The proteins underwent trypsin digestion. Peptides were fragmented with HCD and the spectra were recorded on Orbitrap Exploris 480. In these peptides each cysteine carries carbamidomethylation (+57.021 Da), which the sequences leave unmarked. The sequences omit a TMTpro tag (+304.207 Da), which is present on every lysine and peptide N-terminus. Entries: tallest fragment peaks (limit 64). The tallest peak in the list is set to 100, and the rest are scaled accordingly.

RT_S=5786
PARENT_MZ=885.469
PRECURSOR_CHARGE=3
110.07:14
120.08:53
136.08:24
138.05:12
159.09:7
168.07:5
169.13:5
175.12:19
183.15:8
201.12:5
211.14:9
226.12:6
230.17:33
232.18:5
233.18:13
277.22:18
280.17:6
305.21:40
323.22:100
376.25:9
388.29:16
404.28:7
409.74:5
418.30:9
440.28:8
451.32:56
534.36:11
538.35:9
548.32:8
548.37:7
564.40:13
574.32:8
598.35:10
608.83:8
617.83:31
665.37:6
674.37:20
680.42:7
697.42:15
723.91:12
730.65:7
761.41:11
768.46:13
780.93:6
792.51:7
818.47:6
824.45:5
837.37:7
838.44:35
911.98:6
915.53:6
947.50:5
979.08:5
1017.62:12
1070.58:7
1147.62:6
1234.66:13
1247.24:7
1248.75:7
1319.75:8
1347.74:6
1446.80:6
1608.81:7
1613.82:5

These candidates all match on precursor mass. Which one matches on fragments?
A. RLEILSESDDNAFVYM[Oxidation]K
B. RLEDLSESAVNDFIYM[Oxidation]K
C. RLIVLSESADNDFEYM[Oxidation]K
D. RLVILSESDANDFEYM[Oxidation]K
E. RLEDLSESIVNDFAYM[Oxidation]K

It's E: RLEDLSESIVNDFAYM[Oxidation]K.

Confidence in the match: very high
Ions assigned:
451.32: y1
598.35: y2
761.41: y3
818.47: b4
409.74: b4^2+
1147.62: b7
574.32: b7^2+
1234.66: b8
617.83: b8^2+
1347.74: b9
674.37: b9^2+
1446.80: b10
723.91: b10^2+
780.93: b11^2+
838.44: b12^2+
911.98: b13^2+
947.50: b14^2+
534.36: y2-64
697.42: y3-64
768.46: y4-64
915.53: y5-64
608.83: b8-18^2+
665.37: b9-18^2+
1319.75: a9
120.08: F immonium
136.08: Y immonium
305.21: cleaved tag